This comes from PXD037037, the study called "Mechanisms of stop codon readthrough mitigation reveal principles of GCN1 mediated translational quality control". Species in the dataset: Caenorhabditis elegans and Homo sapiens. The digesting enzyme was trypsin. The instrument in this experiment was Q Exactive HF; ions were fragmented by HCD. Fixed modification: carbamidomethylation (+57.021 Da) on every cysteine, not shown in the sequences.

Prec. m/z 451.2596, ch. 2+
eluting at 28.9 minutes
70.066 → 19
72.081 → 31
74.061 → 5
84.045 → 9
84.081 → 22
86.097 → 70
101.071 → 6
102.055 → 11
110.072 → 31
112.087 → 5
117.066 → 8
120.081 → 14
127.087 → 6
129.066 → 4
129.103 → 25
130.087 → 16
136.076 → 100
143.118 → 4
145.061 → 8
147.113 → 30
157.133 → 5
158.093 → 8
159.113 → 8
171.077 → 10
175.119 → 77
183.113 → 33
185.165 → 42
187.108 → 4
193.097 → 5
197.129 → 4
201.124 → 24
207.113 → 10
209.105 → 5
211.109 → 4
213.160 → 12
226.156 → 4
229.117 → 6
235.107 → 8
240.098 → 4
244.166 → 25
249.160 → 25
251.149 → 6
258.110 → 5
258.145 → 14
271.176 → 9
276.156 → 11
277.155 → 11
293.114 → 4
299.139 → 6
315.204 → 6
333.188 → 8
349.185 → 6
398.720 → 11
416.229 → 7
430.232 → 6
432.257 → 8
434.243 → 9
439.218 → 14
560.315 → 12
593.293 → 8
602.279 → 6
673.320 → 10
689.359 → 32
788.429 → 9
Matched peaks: 175.119 y1, 333.188 y3, 432.257 y4, 560.315 y5, 689.359 y6, 788.429 y7, 213.160 b2, 158.093 y1-NH3, 185.165 a2, 258.145 internal VSA, 72.081 V immonium, 84.045 E-H2O immonium, 86.097 L/I immonium, 101.071 Q immonium, 102.055 E immonium, 112.087 R-NH3 immonium
Interpretation: IVEQVSAR
Certainty: probable, 95%
Mods: none
Elemental formula: C38H68N12O13
Error: +2.0 ppm
Share of listed intensity explained: 37%
Bond coverage: 6 of 7
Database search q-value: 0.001
From protein: Uncharacterized protein F44E2.3 (F44E2.3, P34433)
Taxon: Caenorhabditis elegans